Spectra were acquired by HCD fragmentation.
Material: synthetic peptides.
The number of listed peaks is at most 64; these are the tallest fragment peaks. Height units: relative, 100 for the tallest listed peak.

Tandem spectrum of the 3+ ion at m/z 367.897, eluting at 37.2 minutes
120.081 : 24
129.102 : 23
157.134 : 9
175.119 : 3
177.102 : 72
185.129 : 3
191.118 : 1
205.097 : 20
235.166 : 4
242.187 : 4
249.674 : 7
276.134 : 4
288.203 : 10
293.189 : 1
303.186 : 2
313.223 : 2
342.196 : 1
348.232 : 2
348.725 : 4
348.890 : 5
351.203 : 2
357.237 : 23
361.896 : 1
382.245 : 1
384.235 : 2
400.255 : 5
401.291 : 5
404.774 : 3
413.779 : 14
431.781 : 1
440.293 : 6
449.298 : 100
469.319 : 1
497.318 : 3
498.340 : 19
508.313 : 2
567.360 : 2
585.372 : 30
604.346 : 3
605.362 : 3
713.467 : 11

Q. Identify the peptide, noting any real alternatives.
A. GFALKSPLIR
Assignment confidence: secure

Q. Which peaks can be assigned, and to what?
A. 120.081 is imm. F, 157.134 is internal AL-CO, 175.119 is y1, 177.102 is a2, 185.129 is internal AL, 205.097 is b2, 242.187 is internal LK, 249.674 is y4²⁺, 276.134 is b3, 288.203 is y2, 293.189 is y5²⁺, 313.223 is internal ALK, 342.196 is b7-H2O²⁺, 348.232 is y6-H2O²⁺, 348.725 is y6-NH3²⁺, 348.890 is y9³⁺, 351.203 is b7²⁺, 357.237 is y6²⁺, 361.896 is p-H2O³⁺, 400.255 is internal ALKS, 401.291 is y3, 404.774 is y7-H2O²⁺, 413.779 is y7²⁺, 440.293 is y8-H2O²⁺, 449.298 is y8²⁺, 498.340 is y4, 567.360 is y5-H2O, 585.372 is y5, 604.346 is b6, 713.467 is y6